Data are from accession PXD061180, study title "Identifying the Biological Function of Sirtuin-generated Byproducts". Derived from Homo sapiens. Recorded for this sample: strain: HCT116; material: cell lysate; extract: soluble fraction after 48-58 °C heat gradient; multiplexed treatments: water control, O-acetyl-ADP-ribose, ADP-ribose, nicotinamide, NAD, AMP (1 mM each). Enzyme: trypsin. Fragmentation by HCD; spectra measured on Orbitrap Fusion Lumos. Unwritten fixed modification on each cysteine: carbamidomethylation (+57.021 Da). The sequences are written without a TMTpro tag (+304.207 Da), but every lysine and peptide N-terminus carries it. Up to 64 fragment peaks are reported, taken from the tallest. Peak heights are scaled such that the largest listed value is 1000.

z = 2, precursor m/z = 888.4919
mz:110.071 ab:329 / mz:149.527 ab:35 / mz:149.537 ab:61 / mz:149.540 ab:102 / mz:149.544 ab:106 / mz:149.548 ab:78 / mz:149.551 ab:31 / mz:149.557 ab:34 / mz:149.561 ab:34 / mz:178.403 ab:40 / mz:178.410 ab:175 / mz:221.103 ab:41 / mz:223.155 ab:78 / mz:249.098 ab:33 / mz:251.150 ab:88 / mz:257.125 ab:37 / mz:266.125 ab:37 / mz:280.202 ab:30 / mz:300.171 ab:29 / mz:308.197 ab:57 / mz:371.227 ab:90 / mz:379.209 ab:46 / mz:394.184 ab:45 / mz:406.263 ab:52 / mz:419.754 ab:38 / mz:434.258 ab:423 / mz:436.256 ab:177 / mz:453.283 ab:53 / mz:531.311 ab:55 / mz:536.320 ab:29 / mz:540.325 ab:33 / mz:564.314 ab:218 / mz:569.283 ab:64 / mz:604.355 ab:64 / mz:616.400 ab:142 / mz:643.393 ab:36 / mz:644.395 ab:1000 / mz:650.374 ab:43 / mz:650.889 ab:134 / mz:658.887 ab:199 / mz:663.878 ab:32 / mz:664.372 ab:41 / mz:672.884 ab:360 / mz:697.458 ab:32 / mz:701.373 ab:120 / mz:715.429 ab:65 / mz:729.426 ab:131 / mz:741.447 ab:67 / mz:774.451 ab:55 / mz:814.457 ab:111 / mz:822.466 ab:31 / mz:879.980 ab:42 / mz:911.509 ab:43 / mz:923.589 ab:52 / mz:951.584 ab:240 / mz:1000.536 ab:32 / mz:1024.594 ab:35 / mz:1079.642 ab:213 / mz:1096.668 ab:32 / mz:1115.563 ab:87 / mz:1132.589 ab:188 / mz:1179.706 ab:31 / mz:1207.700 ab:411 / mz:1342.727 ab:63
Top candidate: EPLPPIQQHIWN (very strong)
Theoretical neutral mass: 1774.9691 Da; Intensity explained: 72%; Bond coverage: 10 of 11; From protein: X-ray repair cross-complementing protein 5 (XRCC5, P13010); Position in protein: 503-514; Specificity: one end was not made by the enzyme; Stretches of unproven order: P5-I6
Fragment matches: b_3 = 644.395, b_1 = 434.258, b_8 = 1207.700, b_9 2+ = 672.884, H immonium = 110.071, b_6 = 951.584, PPIQQ internal = 564.314, b_7 = 1079.642, y_9 = 1132.589, PPIQ internal = 436.256, a_3 = 616.400, b_10 2+ = 729.426, PPIQQH internal = 701.373, HI internal = 251.150, y_9-NH3 = 1115.563, HI-CO internal = 223.155, b_4 = 741.447, y_4 = 569.283, y_11 = 1342.727, PLP internal = 308.197, b_2 = 531.311, a_1 = 406.263, a_6 = 923.589, QHI internal = 379.209, QQH internal = 394.184, parent-NH3 2+ = 879.980, b_9-NH3 2+ = 664.372, QQ internal = 257.125, QH internal = 266.125, b_9-H2O 2+ = 663.878, b_11 2+ = 822.466, a_8 = 1179.706, IW internal = 300.171